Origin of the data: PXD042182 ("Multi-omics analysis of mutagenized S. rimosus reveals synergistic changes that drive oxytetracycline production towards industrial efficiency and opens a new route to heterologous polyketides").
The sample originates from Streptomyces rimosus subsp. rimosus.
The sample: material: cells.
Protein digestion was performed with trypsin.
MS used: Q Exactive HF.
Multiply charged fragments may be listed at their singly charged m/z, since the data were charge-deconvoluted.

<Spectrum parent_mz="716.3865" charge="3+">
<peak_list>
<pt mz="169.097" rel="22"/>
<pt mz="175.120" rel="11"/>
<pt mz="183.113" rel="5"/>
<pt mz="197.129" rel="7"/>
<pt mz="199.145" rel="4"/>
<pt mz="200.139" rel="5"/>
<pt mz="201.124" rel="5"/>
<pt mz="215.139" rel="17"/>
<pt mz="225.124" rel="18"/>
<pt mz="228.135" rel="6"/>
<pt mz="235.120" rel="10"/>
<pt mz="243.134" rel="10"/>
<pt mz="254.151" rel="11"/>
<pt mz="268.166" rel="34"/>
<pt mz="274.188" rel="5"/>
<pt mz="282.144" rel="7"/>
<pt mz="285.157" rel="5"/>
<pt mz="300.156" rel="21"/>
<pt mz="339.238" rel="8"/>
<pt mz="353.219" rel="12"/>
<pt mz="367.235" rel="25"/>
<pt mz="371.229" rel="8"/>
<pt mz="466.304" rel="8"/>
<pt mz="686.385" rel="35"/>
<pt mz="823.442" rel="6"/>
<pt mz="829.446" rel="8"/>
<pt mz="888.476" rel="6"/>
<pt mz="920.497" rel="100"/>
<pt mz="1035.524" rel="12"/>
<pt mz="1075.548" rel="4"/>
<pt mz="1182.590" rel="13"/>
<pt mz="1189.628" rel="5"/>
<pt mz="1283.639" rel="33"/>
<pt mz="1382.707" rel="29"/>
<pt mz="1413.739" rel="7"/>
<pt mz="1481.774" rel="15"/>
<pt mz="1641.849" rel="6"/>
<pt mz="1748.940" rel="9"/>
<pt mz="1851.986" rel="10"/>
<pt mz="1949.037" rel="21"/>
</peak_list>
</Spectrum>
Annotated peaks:
y1+ +R	175.12
y2+ +V	274.19
y6+	686.39
y7+ +H	823.44
y8+ +P	920.50
y9+ +D	1035.52
y10+ +F	1182.59
y11+ +T	1283.64
y12+ +V	1382.71
y13+ +V	1481.77
y16+ +PAV	1748.94
b2+ +EL	243.13
b3+ +G	300.16
b2-H2O+	225.12
b3-H2O+	282.14
a2+	215.14
int(PA)	169.10
int(VT-H2O)	183.11
int(VP)	197.13
int(VV)	199.15
int(VT)	201.12
int(PH)	235.12
int(GVP)	254.15
int(VPA)	268.17
int(LGVP)	367.24
int(PAVVV)	466.30
Suggested sequence: ELGVPAVVVTFDPHPSEVVR
Reliability: almost certain, 99%
Chemical formula: C98H155N25O29
Monoisotopic mass: 2146.1423 Da
Mass error: -2.1 ppm
Share of listed intensity explained: 81%
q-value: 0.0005
Source protein: Riboflavin biosynthesis protein (ribF, A0ABY3YY44)
Location: 44-63
Observed mass: 2146.138 Da
Order not shown by the fragments: E1-L2, P5-V7, P15-V18